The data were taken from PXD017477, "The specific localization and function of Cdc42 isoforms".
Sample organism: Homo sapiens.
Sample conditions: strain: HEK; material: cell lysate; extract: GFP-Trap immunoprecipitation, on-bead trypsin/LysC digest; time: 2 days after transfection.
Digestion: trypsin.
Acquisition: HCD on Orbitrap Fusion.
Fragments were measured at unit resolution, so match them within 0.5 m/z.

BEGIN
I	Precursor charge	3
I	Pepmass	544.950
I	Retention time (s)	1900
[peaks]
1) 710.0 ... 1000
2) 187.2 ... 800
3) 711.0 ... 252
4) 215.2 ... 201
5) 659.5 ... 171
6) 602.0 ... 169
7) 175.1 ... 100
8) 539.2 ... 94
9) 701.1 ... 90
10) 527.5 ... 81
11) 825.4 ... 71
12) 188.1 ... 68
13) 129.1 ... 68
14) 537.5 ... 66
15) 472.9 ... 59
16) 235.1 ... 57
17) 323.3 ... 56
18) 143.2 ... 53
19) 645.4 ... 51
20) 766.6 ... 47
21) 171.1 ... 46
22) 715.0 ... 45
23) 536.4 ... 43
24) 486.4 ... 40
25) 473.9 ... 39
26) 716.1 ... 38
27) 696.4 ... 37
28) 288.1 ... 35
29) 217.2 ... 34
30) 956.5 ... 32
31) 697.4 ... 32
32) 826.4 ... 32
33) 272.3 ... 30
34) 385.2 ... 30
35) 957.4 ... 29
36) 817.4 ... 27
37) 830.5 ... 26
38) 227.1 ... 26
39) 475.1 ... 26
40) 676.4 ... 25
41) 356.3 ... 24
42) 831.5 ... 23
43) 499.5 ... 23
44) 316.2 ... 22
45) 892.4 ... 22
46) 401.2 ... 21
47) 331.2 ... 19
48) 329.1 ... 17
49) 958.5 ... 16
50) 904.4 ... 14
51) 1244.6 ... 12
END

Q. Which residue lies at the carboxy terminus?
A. Arginine, i.e. R.

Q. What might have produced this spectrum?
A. TLTDEELADWKRR, 0.99

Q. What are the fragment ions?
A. 175.1 y1, 331.2 y2, 645.4 y4, 323.3 y4++, 472.9 y7++, 537.5 y8++, 602.0 y9++, 659.5 y10++, 710.0 y11++, 766.6 y12++, 215.2 b2, 316.2 b3, 701.1 y11-H2O++, 187.2 a2, 288.1 a3, 539.2 precursor-H2O+++

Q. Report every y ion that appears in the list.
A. y1, y2, y4, y7, y8, y9, y10, y11 and y12.

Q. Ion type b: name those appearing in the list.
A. b2 and b3.

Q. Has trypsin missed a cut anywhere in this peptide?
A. 2, namely after K11 and R12.

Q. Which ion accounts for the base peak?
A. m/z 710.0: y11++, the last 11 residues (TDEELADWKRR), charge 2+.